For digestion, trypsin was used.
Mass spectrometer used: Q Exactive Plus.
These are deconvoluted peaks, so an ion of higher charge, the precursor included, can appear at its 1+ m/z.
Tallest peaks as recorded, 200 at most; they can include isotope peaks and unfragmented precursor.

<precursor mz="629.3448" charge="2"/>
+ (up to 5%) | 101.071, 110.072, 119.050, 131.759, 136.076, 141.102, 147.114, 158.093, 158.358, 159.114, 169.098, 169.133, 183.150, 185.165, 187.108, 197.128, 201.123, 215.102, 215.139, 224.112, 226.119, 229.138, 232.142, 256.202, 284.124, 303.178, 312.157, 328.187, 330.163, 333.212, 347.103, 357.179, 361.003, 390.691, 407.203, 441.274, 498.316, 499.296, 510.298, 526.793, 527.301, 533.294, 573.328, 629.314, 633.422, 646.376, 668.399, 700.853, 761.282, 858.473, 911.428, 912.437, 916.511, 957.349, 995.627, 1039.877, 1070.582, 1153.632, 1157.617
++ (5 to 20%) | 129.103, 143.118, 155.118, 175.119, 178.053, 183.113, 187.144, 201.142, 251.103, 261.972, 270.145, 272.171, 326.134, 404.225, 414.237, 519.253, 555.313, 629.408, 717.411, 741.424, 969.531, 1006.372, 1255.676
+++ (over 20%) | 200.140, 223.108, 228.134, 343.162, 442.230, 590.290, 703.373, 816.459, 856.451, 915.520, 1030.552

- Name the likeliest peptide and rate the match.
  NIDVLIADTAGR
Confidence: 0.99
Could also be: none

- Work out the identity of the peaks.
  158.093 = y1-NH3, 175.119 = y1, 187.108 = internal DV-CO, 200.140 = a2, 201.142 = a2 M+1, 215.102 = internal DV, 228.134 = b2, 229.138 = b2 M+1, 232.142 = y2, 303.178 = y3, 326.134 = b3-NH3, 328.187 = internal IDV, 343.162 = b3, 404.225 = y4, 414.237 = a4, 441.274 = internal IDVL, 442.230 = b4, 519.253 = y5, 555.313 = b5, 590.290 = y6, 668.399 = b6, 703.373 = y7, 816.459 = y8, 915.520 = y9, 1030.552 = y10

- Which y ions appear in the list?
  y1, y2, y3, y4, y5, y6, y7, y8, y9 and y10.

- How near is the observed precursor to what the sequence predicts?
  Error in ppm: +2.1 (calculated m/z 629.3435).

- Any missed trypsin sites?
  None present.